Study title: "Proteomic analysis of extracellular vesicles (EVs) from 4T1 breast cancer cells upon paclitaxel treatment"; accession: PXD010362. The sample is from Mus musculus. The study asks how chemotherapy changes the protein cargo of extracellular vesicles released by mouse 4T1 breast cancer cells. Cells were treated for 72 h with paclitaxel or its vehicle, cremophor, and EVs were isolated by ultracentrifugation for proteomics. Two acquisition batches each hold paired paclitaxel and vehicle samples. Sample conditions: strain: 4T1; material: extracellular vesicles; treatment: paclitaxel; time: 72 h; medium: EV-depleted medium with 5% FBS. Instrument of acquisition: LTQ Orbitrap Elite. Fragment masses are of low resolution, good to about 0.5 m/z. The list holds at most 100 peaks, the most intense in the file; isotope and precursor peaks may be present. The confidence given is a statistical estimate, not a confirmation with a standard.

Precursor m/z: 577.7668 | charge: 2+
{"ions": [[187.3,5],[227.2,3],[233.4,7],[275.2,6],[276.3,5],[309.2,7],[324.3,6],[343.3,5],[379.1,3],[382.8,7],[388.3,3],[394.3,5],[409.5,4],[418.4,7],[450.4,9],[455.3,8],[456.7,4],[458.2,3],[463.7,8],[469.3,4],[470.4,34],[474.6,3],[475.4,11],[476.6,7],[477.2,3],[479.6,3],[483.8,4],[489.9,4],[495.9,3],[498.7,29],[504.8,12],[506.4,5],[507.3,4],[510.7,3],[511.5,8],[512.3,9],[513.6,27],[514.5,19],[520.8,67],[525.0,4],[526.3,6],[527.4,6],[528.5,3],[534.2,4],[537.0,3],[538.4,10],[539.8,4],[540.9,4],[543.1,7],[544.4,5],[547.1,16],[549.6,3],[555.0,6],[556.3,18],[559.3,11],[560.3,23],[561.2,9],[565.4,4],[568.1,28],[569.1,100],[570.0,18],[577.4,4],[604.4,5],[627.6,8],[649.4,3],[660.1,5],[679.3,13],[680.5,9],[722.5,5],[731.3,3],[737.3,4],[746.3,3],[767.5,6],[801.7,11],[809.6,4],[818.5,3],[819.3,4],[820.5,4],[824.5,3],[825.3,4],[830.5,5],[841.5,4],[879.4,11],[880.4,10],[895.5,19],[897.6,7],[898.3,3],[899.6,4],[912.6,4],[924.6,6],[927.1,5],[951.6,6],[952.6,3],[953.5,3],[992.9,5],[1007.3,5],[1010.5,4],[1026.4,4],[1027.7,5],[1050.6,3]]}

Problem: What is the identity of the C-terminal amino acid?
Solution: K (lysine).

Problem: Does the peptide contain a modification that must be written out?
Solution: Yes. On the peptide: carbamidomethylation on C3.

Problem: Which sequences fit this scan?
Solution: KEC[Carbamidomethyl]FDRDGK 99%

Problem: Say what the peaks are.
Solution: 475.4: y4; 504.8: b8++ or y8-H2O++; 547.1: b4-H2O; 565.4: b4; 569.1: precursor-H2O++; 737.3: y6; 819.3: b6-NH3; 879.4: y7-H2O; 1026.4: y8